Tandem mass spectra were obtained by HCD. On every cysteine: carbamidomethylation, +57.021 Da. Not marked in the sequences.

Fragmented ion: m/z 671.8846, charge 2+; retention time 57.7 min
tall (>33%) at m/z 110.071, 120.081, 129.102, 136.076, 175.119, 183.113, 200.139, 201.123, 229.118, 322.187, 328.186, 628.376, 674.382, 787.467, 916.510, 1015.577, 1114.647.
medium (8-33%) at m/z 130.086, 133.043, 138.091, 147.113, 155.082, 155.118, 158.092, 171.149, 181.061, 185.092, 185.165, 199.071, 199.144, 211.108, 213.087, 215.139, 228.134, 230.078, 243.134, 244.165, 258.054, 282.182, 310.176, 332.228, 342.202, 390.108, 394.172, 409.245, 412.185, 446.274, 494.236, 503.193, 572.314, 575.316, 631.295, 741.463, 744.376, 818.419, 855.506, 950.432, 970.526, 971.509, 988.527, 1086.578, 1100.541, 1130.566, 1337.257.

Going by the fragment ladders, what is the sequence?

Precursor (2+) at m/z 671.8846: neutral mass 1341.755 Da.

From a start of water plus a proton (19.018), the y ions read from the C-terminal end:
y1 147.113: +128.095 = K
y3 332.228: +185.115 = maybe G + K; order not shown
y4 446.274: +114.046 = N
y5 575.316: +129.042 = E
y6 674.382: +99.066 = V
y7 787.467: +113.085 = L/I
y8 916.510: +129.043 = E
y9 1015.577: +99.067 = V
y10 1114.647: +99.070 = V
Going from the last y ion to the whole peptide (MH+): 228.11 = maybe D + L/I, or E + V; order not shown

Starting from a proton (1.007), the b series reads from the N-terminus:
b2 229.118: +228.111 = maybe D + L/I, or E + V, or M + P; order not shown
b3 328.186: +99.068 = V

Combined: <gap 228.111>VVELVEN<gap 185.115>K. These steps give only the mass of each gap. Read L as L or I.

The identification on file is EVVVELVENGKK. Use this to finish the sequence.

Gap 228.111 -> EV (228.111)
Gap 185.115 -> GK (185.116)
Calculated mass 1341.750 Da; observed 1341.755 Da.

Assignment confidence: 99%
Peak labels:
229.118  b2
201.123  a2
129.102  y1-H2O
1015.577  y9
916.510  y8
328.186  b3
674.382  y6
787.467  y7
1114.647  y10
147.113  y1
211.108  b2-H2O
310.176  b3-H2O
130.086  y1-NH3
446.274  y4
575.316  y5
342.202  int VEL
332.228  y3
409.245  b4-H2O